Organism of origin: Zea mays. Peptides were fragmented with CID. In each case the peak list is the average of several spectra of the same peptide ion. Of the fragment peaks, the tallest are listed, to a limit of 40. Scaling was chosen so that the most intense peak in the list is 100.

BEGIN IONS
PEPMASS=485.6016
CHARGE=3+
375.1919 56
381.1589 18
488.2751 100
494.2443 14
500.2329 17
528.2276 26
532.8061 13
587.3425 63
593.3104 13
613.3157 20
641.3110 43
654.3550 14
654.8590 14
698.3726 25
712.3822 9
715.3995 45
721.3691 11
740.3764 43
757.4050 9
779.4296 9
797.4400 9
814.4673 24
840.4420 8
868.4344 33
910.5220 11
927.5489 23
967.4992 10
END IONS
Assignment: FGWHLVQVLAER
Confidence: 0.99
Mods: none | Explained intensity: 94% | Stretches of unproven order: G2-W3, A10-R12
Fragment ions: 375.1919 [y3] | 381.1589 [internal GWH] | 488.2751 [y4] | 494.2443 [internal GWHL] | 500.2329 [a4] | 528.2276 [b4] | 532.8061 [y9++] | 587.3425 [y5] | 613.3157 [a5] | 641.3110 [b5] | 654.3550 [y11++] | 654.8590 [y11++ M+1] | 698.3726 [y6-NH3] | 712.3822 [a6] | 715.3995 [y6] | 740.3764 [b6] | 797.4400 [y7-NH3] | 814.4673 [y7] | 840.4420 [a7] | 868.4344 [b7] | 910.5220 [y8-NH3] | 927.5489 [y8] | 967.4992 [b8]